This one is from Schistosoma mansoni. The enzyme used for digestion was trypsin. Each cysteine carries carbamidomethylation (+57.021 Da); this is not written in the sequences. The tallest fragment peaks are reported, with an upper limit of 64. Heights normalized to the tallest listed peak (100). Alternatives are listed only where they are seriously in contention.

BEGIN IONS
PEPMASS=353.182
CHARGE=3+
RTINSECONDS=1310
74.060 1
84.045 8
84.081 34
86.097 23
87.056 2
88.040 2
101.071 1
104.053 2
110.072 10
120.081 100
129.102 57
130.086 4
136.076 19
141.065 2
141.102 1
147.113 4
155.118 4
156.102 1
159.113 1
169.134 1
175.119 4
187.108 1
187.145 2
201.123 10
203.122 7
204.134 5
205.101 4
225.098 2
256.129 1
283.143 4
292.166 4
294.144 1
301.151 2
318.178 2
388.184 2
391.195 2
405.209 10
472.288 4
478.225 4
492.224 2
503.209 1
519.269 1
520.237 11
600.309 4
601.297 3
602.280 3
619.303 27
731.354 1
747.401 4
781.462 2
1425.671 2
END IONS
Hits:
  FYKVDSNGK, probability 0.99
PTMs: none
Molecular formula: C48H72N12O15
Calculated mass: 1056.5240 Da
Explained intensity: 73%
Cleavages seen: 7 of 8
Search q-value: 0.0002
Residues the ladder does not order: F1-Y2
What each peak is: [(74.060, "y1^2"), (84.081, "K-NH3 immonium"), (87.056, "N immonium"), (88.040, "D immonium"), (120.081, "F immonium"), (129.102, "y1-H2O"), (130.086, "y1-NH3"), (136.076, "Y immonium"), (147.113, "y1"), (187.108, "y2-NH3"), (204.134, "y2"), (283.143, "a2"), (292.166, "YK internal"), (301.151, "y3-NH3"), (318.178, "y3"), (388.184, "y4-NH3"), (405.209, "y4"), (503.209, "y5-NH3"), (520.237, "y5"), (601.297, "y6-H2O"), (602.280, "y6-NH3"), (619.303, "y6"), (747.401, "y7")]